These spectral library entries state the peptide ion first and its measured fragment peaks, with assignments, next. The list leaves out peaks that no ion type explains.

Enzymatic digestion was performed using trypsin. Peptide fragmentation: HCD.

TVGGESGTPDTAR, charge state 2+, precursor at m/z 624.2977
173.1279 100 a2
175.1181 10 y1
201.1227 41 b2
246.1548 7 y2
258.1431 10 b3
347.2022 9 y3
559.2846 27 y5
717.3529 15 y7
804.3813 31 y8
933.4139 8 y9
990.4483 13 y10
1047.4700 100 y11
Estimated confidence: almost certain